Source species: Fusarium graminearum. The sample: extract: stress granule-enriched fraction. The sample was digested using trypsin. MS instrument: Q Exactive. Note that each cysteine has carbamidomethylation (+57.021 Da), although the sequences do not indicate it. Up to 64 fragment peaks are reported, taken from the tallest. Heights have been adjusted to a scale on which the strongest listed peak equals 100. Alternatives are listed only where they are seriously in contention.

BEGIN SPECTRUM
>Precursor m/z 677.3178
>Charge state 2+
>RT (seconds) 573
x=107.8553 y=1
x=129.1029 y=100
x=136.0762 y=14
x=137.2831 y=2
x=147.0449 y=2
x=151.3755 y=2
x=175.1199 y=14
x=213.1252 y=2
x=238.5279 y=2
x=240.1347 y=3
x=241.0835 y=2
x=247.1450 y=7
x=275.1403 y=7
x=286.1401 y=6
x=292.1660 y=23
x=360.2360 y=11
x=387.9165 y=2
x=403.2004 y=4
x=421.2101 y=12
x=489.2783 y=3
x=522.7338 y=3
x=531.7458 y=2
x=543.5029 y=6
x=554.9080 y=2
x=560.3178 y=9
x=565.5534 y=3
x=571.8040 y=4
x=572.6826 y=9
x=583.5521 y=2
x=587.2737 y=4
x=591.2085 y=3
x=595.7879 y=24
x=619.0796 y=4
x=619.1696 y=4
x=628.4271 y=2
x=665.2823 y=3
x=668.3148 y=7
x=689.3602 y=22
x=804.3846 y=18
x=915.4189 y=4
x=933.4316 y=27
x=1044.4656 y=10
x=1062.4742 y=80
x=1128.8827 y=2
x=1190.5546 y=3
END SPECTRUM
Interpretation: YKEEDEAEGKR, confident, 99%
Bond coverage: 9 of 10
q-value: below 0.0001
From protein: Uncharacterized protein (FUG_LOCUS258077, A0A2H3HNI4)
Position in protein: 524-534
Organism: Gibberella zeae
Order taken from the database: G9-K10
Peaks accounted for:
1062.4742	y9
933.4316	y8
595.7879	y10++
292.1660	b2
689.3602	y6
804.3846	y7
136.0762	immonium Y
175.1199	y1
421.2101	b3
360.2360	y3
1044.4656	y9-H2O
560.3178	y5
275.1403	b2-NH3
668.3148	prec-H2O++
915.4189	y8-H2O
403.2004	b3-H2O
587.2737	y10-NH3++
489.2783	y4
665.2823	b5
522.7338	y9-H2O++
531.7458	y9++